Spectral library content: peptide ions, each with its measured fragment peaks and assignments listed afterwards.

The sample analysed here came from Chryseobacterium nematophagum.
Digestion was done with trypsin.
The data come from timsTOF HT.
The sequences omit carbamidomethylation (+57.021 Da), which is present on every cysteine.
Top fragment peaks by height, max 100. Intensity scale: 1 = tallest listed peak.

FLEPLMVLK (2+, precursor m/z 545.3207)
211.132 / 0.034, 211.138 / 0.035, 233.161 / 0.048, 233.166 / 0.039 (a2), 233.187 / 0.045
244.130 / 0.049, 261.156 / 0.151, 261.160 / 0.079 (b2), 277.773 / 0.035, 295.170 / 0.032
295.188 / 0.038, 301.123 / 0.036, 322.175 / 0.028, 339.206 / 0.031, 342.183 / 0.219 (internal-PLM)
350.653 / 0.048, 350.723 / 0.080 (y6^2), 359.214 / 0.071, 359.265 / 0.060 (y3), 377.223 / 0.031
378.222 / 0.083, 379.219 / 0.054, 390.199 / 0.046 (b3), 392.186 / 0.033, 394.235 / 0.032
395.230 / 0.080, 404.187 / 0.050, 410.273 / 0.029, 413.257 / 0.063, 413.268 / 0.033
414.268 / 0.037, 423.204 / 0.037, 425.216 / 0.033, 425.224 / 0.036, 435.265 / 0.028
438.270 / 0.040, 438.279 / 0.050, 441.250 / 0.157 (internal-PLMV), 443.231 / 0.051, 453.217 / 0.128
457.275 / 0.029, 463.254 / 0.033, 471.225 / 0.098 (internal-EPLM), 478.265 / 0.068, 480.225 / 0.033
490.285 / 0.030, 490.310 / 0.182 (y4), 491.306 / 0.107, 491.320 / 0.077, 499.245 / 0.043
508.318 / 0.033, 519.302 / 0.034, 521.780 / 0.033, 524.290 / 0.045, 533.771 / 0.030
539.295 / 0.047, 542.290 / 0.028, 543.250 / 0.037, 552.293 / 0.098, 554.336 / 0.186 (internal-PLMVL)
555.349 / 0.032, 561.326 / 0.032, 570.293 / 0.193, 584.328 / 0.053, 589.314 / 0.031
600.328 / 0.049 (b5), 603.359 / 0.028, 603.387 / 0.139 (y5), 609.984 / 0.062, 612.335 / 0.077
638.346 / 0.059, 651.430 / 0.077, 656.388 / 0.052, 656.413 / 0.029, 664.866 / 0.063
682.425 / 0.030, 683.384 / 0.222, 683.446 / 0.045, 696.360 / 0.035, 698.867 / 0.030
700.419 / 0.052, 700.444 / 1.000 (y6), 701.427 / 0.202, 701.466 / 0.032, 727.355 / 0.028
744.417 / 0.032, 750.454 / 0.040, 796.367 / 0.031, 808.440 / 0.041, 811.471 / 0.405 (y7-H2O)
811.480 / 0.302, 811.498 / 0.065, 817.551 / 0.033, 829.449 / 0.074, 829.486 / 0.906 (y7)
829.518 / 0.049, 847.571 / 0.038, 866.449 / 0.030, 942.567 / 0.339 (y8), 986.553 / 0.030
Confidence: 99%